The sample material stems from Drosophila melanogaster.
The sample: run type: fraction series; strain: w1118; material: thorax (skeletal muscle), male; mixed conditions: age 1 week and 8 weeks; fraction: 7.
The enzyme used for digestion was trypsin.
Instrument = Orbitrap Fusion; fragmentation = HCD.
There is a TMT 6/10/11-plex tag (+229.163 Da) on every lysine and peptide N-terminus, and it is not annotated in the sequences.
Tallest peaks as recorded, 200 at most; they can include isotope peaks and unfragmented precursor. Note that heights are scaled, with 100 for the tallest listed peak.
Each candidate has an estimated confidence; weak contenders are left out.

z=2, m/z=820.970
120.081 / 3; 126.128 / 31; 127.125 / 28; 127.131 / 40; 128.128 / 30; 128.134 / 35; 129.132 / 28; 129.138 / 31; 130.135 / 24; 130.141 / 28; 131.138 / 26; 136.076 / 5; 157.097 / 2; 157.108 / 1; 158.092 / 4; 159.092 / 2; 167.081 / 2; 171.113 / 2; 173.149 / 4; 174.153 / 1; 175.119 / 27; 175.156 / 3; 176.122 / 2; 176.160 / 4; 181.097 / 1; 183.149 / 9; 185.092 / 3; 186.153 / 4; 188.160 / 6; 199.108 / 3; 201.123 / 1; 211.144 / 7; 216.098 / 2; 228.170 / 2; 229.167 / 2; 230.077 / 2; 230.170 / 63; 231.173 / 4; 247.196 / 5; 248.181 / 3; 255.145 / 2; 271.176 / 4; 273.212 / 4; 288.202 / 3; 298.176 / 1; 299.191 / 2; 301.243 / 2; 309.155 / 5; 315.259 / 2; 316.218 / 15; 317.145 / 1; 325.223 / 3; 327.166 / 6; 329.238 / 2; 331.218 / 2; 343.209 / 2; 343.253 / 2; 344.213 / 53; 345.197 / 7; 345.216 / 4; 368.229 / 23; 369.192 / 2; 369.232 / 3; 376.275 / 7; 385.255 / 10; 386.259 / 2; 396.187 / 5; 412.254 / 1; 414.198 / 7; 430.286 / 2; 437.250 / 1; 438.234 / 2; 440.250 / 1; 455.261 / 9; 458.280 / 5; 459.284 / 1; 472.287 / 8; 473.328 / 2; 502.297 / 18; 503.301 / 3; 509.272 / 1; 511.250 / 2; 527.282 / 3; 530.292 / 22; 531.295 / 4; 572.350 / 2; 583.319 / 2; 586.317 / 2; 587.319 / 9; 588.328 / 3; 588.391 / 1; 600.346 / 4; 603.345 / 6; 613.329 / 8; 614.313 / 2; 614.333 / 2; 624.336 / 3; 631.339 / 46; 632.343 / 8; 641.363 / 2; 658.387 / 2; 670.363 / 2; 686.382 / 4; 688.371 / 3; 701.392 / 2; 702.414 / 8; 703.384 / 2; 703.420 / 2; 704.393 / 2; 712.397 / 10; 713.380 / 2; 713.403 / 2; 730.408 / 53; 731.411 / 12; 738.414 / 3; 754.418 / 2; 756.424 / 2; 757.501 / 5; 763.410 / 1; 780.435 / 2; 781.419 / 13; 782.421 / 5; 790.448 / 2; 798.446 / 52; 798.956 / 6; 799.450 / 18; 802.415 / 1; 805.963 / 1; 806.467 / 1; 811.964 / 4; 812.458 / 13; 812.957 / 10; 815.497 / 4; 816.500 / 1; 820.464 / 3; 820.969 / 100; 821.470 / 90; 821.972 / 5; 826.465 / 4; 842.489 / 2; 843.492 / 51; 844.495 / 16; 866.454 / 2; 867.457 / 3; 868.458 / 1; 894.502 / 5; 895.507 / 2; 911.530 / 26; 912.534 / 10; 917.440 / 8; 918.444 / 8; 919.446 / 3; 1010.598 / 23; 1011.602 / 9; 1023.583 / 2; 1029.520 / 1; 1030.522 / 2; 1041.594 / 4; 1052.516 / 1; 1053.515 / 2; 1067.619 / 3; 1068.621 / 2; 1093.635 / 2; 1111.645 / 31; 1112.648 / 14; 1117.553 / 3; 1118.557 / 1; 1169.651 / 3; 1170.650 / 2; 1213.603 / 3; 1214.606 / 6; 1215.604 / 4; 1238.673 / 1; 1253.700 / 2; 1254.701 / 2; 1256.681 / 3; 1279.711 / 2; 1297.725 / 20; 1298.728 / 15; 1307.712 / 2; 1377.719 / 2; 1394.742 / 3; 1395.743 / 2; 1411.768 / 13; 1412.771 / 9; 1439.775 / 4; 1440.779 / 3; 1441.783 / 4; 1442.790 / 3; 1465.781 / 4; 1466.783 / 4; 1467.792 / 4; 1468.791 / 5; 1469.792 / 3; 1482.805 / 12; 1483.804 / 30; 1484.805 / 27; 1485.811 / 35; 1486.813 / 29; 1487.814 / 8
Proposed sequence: NWTVLPTQSPIR (0.99)
Formula: C72[13C]4H122N19[15N]O20
Calculated monoisotopic mass: 1639.9249 Da
Explained intensity: 76%
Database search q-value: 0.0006
Source protein: PDZ and LIM domain protein Zasp (Zasp52, A1ZA47)
Protein's organism: Drosophila melanogaster
Neutral mass: 1639.925 Da
Interpreted peaks:
ion	m/z
y(1)	175.12
y(2)	288.20
y(3)	385.26
y(4)	472.29
y(5)	600.35
y(6)	701.39
y(7)	798.45
y(8)	911.53
y(9)	1010.60
y(10)	1111.65
y(11)	1297.73
b(1)	344.21
b(2)	530.29
b(3)	631.34
b(4)	730.41
b(5)	843.49
b(7)	1041.59
b(8)	1169.65
b(9)	1256.68
y(1)-H2O	157.11
y(1)-NH3	158.09
y(2)-NH3	271.18
y(3)-NH3	368.23
y(4)-NH3	455.26
y(5)-NH3	583.32
y(7)-H2O	780.44
y(7)-NH3	781.42
y(8)-NH3	894.50
y(10)-H2O	1093.64
y(11)-H2O	1279.71
b(3)-H2O	613.33
b(3)-NH3	614.31
b(4)-H2O	712.40
b(4)-NH3	713.38
b(5)-NH3	826.47
b(7)-H2O	1023.58
b(9)-H2O	1238.67
a(1)	316.22
a(2)	502.30
a(3)	603.35
a(4)	702.41
a(5)	815.50
precursor-H2O(2+)	811.96
precursor-NH3(2+)	812.46
precursor(2+)	820.97
internal-SP-CO	157.10
internal-SP-H2O	167.08
internal-PT-CO	171.11
internal-PT-H2O	181.10
internal-LP-CO	183.15
internal-SP	185.09
internal-PT	199.11
internal-TV	201.12
internal-LP	211.14
internal-QS	216.10
internal-SPI	298.18
internal-PTQ-H2O	309.16
internal-TQS	317.15
internal-PTQ	327.17
internal-PTQS	414.20
internal-LPTQ	440.25
internal-PTQSP	511.25
internal-PTQSPI	624.34
Imm-W	159.09
cleaved tag	230.17
tag reporter	126.13
tag reporter	127.13
tag reporter	127.13
tag reporter	128.13
tag reporter	128.13
tag reporter	129.13
tag reporter	129.14
tag reporter	130.14
tag reporter	130.14
tag reporter	131.14
y(1) M+1	176.12
cleaved tag M+1	231.17
b(1) M+1	345.22
y(3)-NH3 M+1	369.23
y(3) M+1	386.26
a(2) M+1	503.30
b(2) M+1	531.30
b(3)-H2O M+1	614.33
b(3) M+1	632.34
a(4) M+1	703.42
b(4)-H2O M+1	713.40
b(4) M+1	731.41
y(7)-NH3 M+1	782.42
y(7) M+1	799.45
precursor-NH3(2+) M+1	812.96
a(5) M+1	816.50
precursor(2+) M+1	821.47
precursor(2+) M+2	821.97
b(5) M+1	844.50
y(8)-NH3 M+1	895.51
y(8) M+1	912.53
y(9) M+1	1011.60
y(10) M+1	1112.65
b(8) M+1	1170.65
y(11) M+1	1298.73